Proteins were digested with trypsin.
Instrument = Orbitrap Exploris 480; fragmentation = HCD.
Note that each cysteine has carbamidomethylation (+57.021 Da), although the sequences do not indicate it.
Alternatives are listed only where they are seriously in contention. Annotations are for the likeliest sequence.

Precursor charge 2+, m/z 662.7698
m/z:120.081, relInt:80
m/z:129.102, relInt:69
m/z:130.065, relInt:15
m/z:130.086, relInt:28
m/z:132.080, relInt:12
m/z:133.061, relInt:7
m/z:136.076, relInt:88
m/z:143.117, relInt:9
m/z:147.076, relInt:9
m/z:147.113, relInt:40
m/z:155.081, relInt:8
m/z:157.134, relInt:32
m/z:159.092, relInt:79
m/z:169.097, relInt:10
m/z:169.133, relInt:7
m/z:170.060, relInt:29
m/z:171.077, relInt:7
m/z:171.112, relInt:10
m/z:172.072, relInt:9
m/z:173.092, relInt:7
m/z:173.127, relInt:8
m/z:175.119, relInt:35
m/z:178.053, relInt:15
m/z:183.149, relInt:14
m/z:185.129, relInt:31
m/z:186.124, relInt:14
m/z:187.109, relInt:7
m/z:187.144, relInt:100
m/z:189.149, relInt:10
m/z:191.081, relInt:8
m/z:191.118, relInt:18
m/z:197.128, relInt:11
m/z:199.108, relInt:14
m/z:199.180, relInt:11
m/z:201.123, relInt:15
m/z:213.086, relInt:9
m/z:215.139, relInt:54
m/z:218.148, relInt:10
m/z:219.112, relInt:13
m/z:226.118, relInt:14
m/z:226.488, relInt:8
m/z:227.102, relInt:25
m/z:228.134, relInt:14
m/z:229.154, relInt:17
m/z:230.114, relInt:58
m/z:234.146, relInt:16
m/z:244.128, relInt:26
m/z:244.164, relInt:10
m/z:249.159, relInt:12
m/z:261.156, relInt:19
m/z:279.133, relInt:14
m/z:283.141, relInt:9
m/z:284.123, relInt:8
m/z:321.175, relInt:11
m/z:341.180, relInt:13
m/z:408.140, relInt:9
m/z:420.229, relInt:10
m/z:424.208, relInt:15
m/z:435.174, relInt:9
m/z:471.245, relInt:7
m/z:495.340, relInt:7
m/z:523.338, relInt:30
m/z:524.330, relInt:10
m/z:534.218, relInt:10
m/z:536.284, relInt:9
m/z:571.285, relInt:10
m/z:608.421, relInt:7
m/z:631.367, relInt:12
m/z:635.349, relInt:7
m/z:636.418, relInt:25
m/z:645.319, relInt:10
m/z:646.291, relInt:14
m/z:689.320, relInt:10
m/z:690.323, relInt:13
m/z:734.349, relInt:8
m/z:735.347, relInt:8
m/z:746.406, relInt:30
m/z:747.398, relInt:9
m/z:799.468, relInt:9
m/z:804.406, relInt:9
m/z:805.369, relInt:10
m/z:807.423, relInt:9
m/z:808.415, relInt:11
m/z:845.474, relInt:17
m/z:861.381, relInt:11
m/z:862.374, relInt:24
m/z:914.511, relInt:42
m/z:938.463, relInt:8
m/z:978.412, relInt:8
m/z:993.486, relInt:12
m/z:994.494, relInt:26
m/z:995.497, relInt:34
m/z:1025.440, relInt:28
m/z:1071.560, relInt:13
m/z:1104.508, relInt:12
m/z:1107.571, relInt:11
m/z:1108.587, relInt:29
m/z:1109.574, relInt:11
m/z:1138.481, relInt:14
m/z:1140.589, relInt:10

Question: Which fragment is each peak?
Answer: 147.113 -> y1 +K, 261.156 -> y2 +N, 571.285 -> y4 +FY, 734.349 -> y5 +Y, 978.412 -> y7 +DE, 129.102 -> y1-H2O, 130.086 -> y1-NH3, 244.128 -> y2-NH3, 408.140 -> DEY internal, 120.081 -> immonium F, 136.076 -> immonium Y, 159.092 -> immonium W

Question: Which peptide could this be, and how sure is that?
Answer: WCDEYFYNK
Assignment confidence: firm
Other candidates: none in contention

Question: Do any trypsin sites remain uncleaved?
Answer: No site was missed.

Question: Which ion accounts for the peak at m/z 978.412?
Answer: The peak at m/z 978.412 comes from y7, that is, the last 7 residues (DEYFYNK), charge 1+.

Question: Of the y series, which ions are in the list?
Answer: y1, y2, y4, y5 and y7.

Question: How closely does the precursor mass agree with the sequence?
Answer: The error is +1.5 ppm relative to the theoretical m/z of 662.7688.